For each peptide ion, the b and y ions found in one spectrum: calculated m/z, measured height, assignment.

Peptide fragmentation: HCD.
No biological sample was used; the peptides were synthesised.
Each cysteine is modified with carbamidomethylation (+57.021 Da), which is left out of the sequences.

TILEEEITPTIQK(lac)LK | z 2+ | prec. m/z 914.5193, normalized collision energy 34
147.113 88 y1
215.139 714 b2
260.197 37 y2
328.223 152 b3
457.266 123 b4
460.313 172 y3
586.308 102 b5
588.372 202 y4
701.456 94 y5
715.351 94 b6
802.503 39 y6
899.556 999 y7
1000.604 729 y8
1113.688 313 y9
1127.583 40 b10
1242.730 242 y10
1371.773 187 y11
1500.816 137 y12
1613.900 73 y13

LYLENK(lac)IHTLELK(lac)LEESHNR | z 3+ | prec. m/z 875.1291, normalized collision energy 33
175.119 314 y1
257.130 27 y4^2
277.155 958 b2
289.162 144 y2
321.651 22 y5^2
386.173 48 y6^2
390.239 122 b3
426.221 118 y3
442.715 47 y7^2
513.253 438 y4
519.281 37 b4
542.773 103 y8^2
592.819 24 b9^2
599.315 40 y9^2
633.324 25 b5
642.295 431 y5
713.882 58 b11^2
770.902 51 y12^2
771.338 745 y6
833.440 130 b6
839.431 368 y13^2
884.422 999 y7
895.973 136 y14^2
996.031 165 y15^2
1053.053 301 y16^2
1083.583 42 b8
1084.538 422 y8
1099.583 27 b17^2
1117.574 300 y17^2
1174.116 585 y18^2
1184.631 58 b9
1197.622 290 y9
1255.648 104 y19^2
1297.715 43 b10
1326.665 308 y10
1426.758 179 b11
1439.749 263 y11
1539.842 147 b12
1540.797 445 y12
1677.855 353 y13
1790.940 48 y14

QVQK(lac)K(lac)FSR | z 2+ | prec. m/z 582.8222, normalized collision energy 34
175.119 219 y1
228.134 130 b2
262.151 311 y2
356.193 100 b3
405.229 58 y5^2
409.219 581 y3
452.250 12 b6^2
469.259 45 y6^2
556.309 29 b4
609.336 684 y4
809.452 674 y5
937.510 999 y6
990.525 10 b7
1036.579 251 y7

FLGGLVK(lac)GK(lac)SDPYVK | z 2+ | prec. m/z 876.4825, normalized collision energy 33
147.113 107 y1
246.181 146 y2
261.160 145 b2
318.181 52 b3
375.203 173 b4
409.245 52 y3
488.287 103 b5
506.297 999 y4
583.309 49 y9^2
587.355 46 b6
621.324 63 y5
708.356 146 y6
787.471 17 b7
908.472 71 y7
965.494 561 y8
1165.610 481 y9
1246.668 36 b11
1264.678 202 y10
1377.762 36 y11
1434.784 42 y12
1491.805 157 y13

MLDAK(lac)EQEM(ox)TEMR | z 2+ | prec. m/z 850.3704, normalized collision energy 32
175.119 999 y1
245.132 73 b2
306.159 107 y2
360.159 150 b3
431.196 44 b4
435.202 10 y3
535.218 15 y8^2
536.250 43 y4
631.312 31 b5
635.276 45 y9^2
683.285 52 y5
760.355 12 b6
812.328 55 y6
940.386 169 y7
1017.456 7 b8
1069.429 151 y8
1269.545 134 y9
1340.582 12 y10
1455.609 38 y11

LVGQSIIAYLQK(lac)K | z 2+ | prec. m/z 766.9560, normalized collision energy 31
147.113 454 y1
213.160 739 b2
270.181 262 b3
347.229 914 y2
398.240 125 b4
475.287 203 y3
485.272 95 b5
588.372 486 y4
598.356 9 b6
711.440 26 b7
751.435 271 y5
782.477 54 b8
822.472 999 y6
935.556 751 y7
945.540 74 b9
1048.640 471 y8
1135.672 698 y9
1320.752 215 y11
1419.821 77 y12

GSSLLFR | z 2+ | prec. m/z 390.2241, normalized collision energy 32
145.061 153 b2
175.119 239 y1
232.093 37 b3
274.681 17 y4^2
322.187 398 y2
345.177 22 b4
435.271 999 y3
458.261 13 b5
548.355 328 y4
605.329 5 b6
635.388 403 y5
722.420 4 y6

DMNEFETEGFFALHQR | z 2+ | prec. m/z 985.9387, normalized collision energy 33
175.119 274 y1
247.075 346 b2
303.178 292 y2
361.118 346 b3
440.236 523 y3
490.160 418 b4
553.320 249 y4
603.307 37 y10^2
624.358 354 y5
637.229 75 b5
741.362 28 y12^2
766.271 40 b6
771.426 425 y6
862.905 29 y14^2
918.494 197 y7
975.516 982 y8
1104.558 560 y9
1205.606 999 y10
1334.649 759 y11
1481.717 436 y12
1610.760 82 y13
1724.803 28 y14

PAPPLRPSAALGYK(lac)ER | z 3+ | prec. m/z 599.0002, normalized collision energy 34
169.097 142 b2
175.119 171 y1
304.162 25 y2
334.174 15 y4^2
362.685 8 y5^2
504.278 49 y3
582.306 9 y10^2
667.341 50 y4
716.899 64 y12^2
724.362 200 y5
765.425 999 y13^2
813.952 885 y14^2
837.446 50 y6
849.470 307 y15^2
908.484 35 y7
979.521 22 y8
1163.605 84 y10

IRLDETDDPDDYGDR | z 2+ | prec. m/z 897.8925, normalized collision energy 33
175.119 400 y1
270.192 34 b2
347.167 24 y3
498.303 226 b4
510.231 589 y4
625.258 325 y5
627.346 41 b5
837.337 996 y7
843.421 300 b7
952.364 112 y8
958.448 999 b8
1067.391 45 y9
1168.439 73 y10
1170.527 115 b10
1285.554 222 b11
1297.481 76 y11
1525.593 36 y13
1620.666 109 b14